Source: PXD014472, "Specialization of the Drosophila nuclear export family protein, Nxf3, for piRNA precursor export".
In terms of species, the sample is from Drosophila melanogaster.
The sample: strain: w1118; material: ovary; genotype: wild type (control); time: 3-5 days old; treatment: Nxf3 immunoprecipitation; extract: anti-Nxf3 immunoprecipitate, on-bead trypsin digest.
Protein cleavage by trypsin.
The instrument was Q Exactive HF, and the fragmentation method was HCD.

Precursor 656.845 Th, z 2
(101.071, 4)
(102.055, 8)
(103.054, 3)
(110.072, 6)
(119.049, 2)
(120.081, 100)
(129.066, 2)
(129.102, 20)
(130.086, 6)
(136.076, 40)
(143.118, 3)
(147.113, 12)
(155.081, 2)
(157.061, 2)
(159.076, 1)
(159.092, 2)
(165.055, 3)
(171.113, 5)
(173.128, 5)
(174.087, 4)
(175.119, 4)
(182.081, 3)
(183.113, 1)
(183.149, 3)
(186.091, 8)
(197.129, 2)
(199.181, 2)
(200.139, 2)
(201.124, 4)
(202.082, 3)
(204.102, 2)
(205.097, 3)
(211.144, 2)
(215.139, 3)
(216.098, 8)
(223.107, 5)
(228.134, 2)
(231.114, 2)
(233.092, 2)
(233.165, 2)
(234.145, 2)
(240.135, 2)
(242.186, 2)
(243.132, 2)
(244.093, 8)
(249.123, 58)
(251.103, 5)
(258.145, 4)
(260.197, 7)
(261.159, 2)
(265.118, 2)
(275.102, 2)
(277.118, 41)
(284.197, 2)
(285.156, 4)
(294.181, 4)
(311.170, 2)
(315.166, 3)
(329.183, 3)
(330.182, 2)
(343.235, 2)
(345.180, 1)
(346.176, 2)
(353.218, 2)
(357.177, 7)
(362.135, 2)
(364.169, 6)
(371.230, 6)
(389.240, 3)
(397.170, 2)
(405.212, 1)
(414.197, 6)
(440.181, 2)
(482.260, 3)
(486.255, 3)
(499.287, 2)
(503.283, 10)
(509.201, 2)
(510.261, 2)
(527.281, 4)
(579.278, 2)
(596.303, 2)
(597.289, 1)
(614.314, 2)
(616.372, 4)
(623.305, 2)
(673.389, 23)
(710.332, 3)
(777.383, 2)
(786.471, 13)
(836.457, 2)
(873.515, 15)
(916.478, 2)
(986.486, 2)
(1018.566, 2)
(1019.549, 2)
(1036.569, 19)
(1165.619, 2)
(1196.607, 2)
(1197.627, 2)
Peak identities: y1 +K (147.113) | y2 +L (260.197) | y3 +E (389.240) | y4 +N (503.283) | y5 +L (616.372) | y6 +G (673.389) | y7 +L (786.471) | y9 +YS (1036.569) | y10 +E (1165.619) | b2 +FE (277.118) | b3 +Y (440.181) | y1-H2O (129.102) | y1-NH3 (130.086) | y2-H2O (242.186) | y3-H2O (371.230) | y4-NH3 (486.255) | y9-H2O (1018.566) | y9-NH3 (1019.549) | b4-H2O (509.201) | a2 (249.123) | int. LG-CO (143.118) | int. LG (171.113) | int. SL-CO (173.128) | int. SL-H2O (183.113) | int. LN-CO (200.139) | int. SL (201.124) | int. EL-CO (215.139) | int. NE-CO (216.098) | int. YS-CO (223.107) | int. LN (228.134) | int. YS-H2O (233.092) | int. SLG-H2O (240.135) | int. EL (243.132) | int. NE (244.093) | int. YS (251.103) | int. SLG (258.145) | int. LGL (284.197) | int. GLN (285.156) | int. LNE (357.177) | int. GLNE (414.197) | imm. E (102.055) | imm. F (120.081) | imm. Y (136.076)
Peptide: FEYSLGLNELK, probability 0.99
Mods: none; Molecular formula: C61H93N13O19; Share of listed intensity explained: 75%; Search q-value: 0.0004; Precursor neutral mass: 1311.675 Da; Residues the ladder does not order: none